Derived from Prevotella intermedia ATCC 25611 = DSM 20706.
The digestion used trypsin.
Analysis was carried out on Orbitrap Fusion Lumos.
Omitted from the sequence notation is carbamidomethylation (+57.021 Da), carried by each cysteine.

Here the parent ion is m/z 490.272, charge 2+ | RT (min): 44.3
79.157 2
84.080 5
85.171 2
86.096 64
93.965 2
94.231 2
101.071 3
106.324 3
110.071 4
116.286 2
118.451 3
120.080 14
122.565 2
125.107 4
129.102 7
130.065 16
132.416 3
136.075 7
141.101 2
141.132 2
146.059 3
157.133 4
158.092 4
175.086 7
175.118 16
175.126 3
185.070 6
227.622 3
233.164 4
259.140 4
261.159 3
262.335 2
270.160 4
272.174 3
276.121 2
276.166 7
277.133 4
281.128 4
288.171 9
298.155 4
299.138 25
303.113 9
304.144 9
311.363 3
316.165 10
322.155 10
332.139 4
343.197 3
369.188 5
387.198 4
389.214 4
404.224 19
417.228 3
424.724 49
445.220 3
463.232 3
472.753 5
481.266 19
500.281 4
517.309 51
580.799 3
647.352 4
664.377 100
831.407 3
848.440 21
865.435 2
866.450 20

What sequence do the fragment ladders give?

Charge 2+ and m/z 490.272 put the neutral mass of the precursor at 978.529 Da.

y fragments, read from the C-terminus, starting with one water and one proton (19.018):
y1 175.118: +156.100 = R
y2 276.166: +101.048 = T
y3 404.224: +128.058 = Q
y4 517.309: +113.085 = L/I
y5 664.377: +147.068 = F
y(n) 866.450: +202.073 = tentatively A + M, or D + S, order unknown
Last y ion to MH+: 113.09 = L/I

The b ions, taken from the N-terminus, build up from a proton (1.007):
b(n) 316.165: +315.158 = unidentified residues
b(n) 463.232: +147.067 = F

The steps fix L<gap 202.073>FLQTR, where a mass stands for residues that they leave open. Any L could be I.

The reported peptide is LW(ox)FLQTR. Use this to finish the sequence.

W(ox) accounts for the 202.073 gap (calc. 202.074).
Total: 978.529 Da calculated, 978.529 Da from the precursor.

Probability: 0.90
Peak labels:
175.118,y1
276.166,y2
404.224,y3
517.309,y4
664.377,y5
866.450,y6
316.165,b2
463.232,b3
158.092,y1-NH3
259.140,y2-NH3
387.198,y3-NH3
500.281,y4-NH3
647.352,y5-NH3
848.440,y6-H2O
424.724,y6-H2O 2+
298.155,b2-H2O
445.220,b3-H2O
288.171,a2
481.266,parent-H2O 2+
233.164,int. FL-CO
261.159,int. FL
343.197,int. LQT
86.096,immonium L/I
101.071,immonium Q
120.080,immonium F